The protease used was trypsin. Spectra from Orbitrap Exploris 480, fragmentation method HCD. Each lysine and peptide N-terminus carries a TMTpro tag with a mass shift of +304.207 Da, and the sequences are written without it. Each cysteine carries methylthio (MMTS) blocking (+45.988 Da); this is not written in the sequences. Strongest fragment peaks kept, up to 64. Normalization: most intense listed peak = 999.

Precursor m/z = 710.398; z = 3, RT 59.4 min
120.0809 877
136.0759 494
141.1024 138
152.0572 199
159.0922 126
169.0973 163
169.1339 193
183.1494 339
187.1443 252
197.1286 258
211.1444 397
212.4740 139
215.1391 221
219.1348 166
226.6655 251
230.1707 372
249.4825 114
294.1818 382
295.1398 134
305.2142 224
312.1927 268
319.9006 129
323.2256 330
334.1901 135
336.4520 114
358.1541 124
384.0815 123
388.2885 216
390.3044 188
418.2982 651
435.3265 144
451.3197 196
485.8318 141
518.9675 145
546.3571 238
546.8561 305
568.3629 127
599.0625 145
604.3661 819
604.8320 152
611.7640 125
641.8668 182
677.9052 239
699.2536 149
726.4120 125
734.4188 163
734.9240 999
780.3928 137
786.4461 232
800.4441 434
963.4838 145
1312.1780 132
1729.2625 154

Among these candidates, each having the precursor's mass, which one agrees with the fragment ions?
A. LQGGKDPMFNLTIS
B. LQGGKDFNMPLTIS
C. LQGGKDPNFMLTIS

B

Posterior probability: 99%
Annotation: 734.92 is b(8)++ | 120.08 is imm(F) | 604.37 is b(6)++ | 418.30 is b(1) | 800.44 is b(9)++ | 294.18 is internal-PLT-H2O | 546.86 is b(5)++ | 312.19 is internal-PLT | 677.91 is b(7)++ | 546.36 is b(2) | 305.21 is cleaved tag | 390.30 is a(1) | 219.13 is y(2) | 726.41 is b(8)-NH3++